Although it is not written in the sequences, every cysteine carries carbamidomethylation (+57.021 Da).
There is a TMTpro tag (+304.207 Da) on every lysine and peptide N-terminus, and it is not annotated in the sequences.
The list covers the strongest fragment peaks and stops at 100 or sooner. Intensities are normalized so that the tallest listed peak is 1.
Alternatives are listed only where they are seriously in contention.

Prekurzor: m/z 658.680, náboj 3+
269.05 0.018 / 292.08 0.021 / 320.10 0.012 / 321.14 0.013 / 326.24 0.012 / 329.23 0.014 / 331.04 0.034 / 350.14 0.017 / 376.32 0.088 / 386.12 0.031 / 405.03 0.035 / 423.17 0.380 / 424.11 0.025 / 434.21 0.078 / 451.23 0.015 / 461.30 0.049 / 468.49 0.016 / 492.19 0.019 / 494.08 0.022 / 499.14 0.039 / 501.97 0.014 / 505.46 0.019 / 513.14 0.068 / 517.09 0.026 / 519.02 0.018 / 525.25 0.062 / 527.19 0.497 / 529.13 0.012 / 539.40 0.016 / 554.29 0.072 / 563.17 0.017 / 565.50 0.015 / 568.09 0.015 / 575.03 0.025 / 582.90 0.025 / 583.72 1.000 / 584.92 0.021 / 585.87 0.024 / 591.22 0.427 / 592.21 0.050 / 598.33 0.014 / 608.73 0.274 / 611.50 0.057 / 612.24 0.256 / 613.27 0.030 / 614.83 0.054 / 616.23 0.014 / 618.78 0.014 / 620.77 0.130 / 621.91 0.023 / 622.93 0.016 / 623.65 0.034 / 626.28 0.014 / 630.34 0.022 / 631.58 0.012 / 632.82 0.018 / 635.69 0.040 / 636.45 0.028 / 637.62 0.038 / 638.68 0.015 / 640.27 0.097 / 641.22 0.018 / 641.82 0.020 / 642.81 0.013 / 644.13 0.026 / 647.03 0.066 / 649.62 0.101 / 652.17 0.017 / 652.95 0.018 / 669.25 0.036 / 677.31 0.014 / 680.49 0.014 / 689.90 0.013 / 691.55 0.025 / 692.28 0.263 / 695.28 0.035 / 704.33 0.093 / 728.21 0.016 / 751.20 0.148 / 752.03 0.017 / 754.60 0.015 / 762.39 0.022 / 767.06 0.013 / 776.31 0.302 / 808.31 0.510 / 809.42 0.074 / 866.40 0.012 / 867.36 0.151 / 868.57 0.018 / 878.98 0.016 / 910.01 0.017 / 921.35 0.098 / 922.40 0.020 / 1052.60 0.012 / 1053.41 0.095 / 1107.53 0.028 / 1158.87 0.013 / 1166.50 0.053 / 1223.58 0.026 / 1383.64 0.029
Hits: {"SIAQYWLGCPAPGHL": 0.99}
Modified residues: only the fixed ones; Molecular formula: C85[13C]7H137N21[15N]2O23S; Calculated mass: 1973.0154 Da; Protein: Vitronectin (VTN, P04004); Position in protein: 464-478; Species: Homo sapiens; Stretches of unproven order: S1-Q4, P12-L15
Interpreted peaks:
ion	m/z
y7++	376.32
y4	423.17
y4 isotope	424.11
y9++	461.30
y5	494.08
b6++	527.19
y10++	554.29
b7++	583.72
y6	591.22
y6 isotope	592.21
b8++	612.24
y11++	635.69
b9++	692.28
b4	704.33
y7	751.20
y7 isotope	752.03
b11++	776.31
y8	808.31
y8 isotope	809.42
b5	867.36
y9	921.35
y9 isotope	922.40
b6	1053.41
y10	1107.53
b7	1166.50
b8	1223.58
b9	1383.64

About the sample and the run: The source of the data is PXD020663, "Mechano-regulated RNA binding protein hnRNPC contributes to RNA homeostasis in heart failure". Sample organism: Homo sapiens. The enzyme used for digestion was trypsin. Spectra were acquired by CID fragmentation; the instrument was Orbitrap Fusion Lumos. Fragments were measured at unit resolution, so match them within 0.5 m/z.